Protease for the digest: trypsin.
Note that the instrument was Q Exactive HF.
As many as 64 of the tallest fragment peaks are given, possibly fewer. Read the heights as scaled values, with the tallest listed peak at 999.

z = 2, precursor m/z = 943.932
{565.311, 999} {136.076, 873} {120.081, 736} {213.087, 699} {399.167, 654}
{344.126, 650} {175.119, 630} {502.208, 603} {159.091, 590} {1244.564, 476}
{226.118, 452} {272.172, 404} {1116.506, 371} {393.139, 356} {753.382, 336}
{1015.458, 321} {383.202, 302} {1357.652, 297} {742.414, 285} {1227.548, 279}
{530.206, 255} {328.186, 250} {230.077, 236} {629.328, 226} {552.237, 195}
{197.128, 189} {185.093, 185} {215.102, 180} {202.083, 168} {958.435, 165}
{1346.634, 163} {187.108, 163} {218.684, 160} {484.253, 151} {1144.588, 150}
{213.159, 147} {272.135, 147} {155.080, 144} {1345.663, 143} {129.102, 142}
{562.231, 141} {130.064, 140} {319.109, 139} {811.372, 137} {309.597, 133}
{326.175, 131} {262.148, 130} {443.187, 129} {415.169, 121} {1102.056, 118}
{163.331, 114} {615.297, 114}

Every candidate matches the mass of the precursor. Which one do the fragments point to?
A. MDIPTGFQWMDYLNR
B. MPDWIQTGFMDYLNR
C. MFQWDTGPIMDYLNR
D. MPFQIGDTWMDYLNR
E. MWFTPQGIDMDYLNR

MPDWIQTGFMDYLNR, labeled B. In terms of matched b and y ions, the counts are 3 for A, 10 for B, 3 for C, 3 for D and 3 for E.

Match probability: 99%
Ion assignments:
* 175.119 = y1
* 565.311 = y4
* 811.372 = y6
* 958.435 = y7
* 1015.458 = y8
* 1116.506 = y9
* 1244.564 = y10
* 1357.652 = y11
* 344.126 = b3
* 530.206 = b4
* 272.135 = y2-NH3
* 1227.548 = y10-NH3
* 502.208 = a4
* 185.093 = internal-PD-CO
* 213.087 = internal-PD
* 399.167 = internal-PDW
* 120.081 = F immonium
* 136.076 = Y immonium
* 159.091 = W immonium